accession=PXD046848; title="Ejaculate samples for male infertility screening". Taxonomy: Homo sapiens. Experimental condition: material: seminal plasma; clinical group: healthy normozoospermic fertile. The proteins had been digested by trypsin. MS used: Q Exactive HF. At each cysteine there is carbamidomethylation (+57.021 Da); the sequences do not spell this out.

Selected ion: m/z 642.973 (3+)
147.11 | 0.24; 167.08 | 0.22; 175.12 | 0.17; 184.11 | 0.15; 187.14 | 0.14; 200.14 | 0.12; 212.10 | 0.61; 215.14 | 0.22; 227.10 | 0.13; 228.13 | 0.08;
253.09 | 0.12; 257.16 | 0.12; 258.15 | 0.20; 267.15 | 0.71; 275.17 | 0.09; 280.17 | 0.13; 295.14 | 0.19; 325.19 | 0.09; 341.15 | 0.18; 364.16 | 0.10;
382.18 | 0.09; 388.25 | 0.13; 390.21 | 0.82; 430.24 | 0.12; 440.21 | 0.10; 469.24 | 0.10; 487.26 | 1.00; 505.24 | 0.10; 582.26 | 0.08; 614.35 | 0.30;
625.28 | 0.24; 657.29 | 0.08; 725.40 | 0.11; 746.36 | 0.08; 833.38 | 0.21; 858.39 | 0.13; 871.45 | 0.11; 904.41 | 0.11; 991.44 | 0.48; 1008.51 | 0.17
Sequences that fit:
1) PNLDTCAFHEQPELQK, almost certain
Modified residues: only the fixed ones
Chemical formula: C83H127N23O28S
Calculated monoisotopic mass: 1925.8942 Da
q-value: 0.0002
Cleavage: one end was not made by the enzyme
Order not shown by the fragments: P1-N2, T5-F8, E10-Q11, P12-E13
Interpreted peaks:
147.11 | 0.24 = y1; 167.08 | 0.22 = n/a; 175.12 | 0.17 = n/a; 184.11 | 0.15 = a2; 187.14 | 0.14 = n/a; 200.14 | 0.12 = n/a; 212.10 | 0.61 = b2; 215.14 | 0.22 = n/a; 227.10 | 0.13 = n/a; 228.13 | 0.08 = n/a;
253.09 | 0.12 = n/a; 257.16 | 0.12 = y2-H2O; 258.15 | 0.20 = y2-NH3; 267.15 | 0.71 = n/a; 275.17 | 0.09 = y2; 280.17 | 0.13 = n/a; 295.14 | 0.19 = n/a; 325.19 | 0.09 = b3; 341.15 | 0.18 = n/a; 364.16 | 0.10 = n/a;
382.18 | 0.09 = n/a; 388.25 | 0.13 = y3; 390.21 | 0.82 = n/a; 430.24 | 0.12 = n/a; 440.21 | 0.10 = b4; 469.24 | 0.10 = n/a; 487.26 | 1.00 = n/a; 505.24 | 0.10 = n/a; 582.26 | 0.08 = n/a; 614.35 | 0.30 = y5;
625.28 | 0.24 = n/a; 657.29 | 0.08 = b11^2; 725.40 | 0.11 = n/a; 746.36 | 0.08 = n/a; 833.38 | 0.21 = n/a; 858.39 | 0.13 = n/a; 871.45 | 0.11 = y7; 904.41 | 0.11 = n/a; 991.44 | 0.48 = n/a; 1008.51 | 0.17 = y8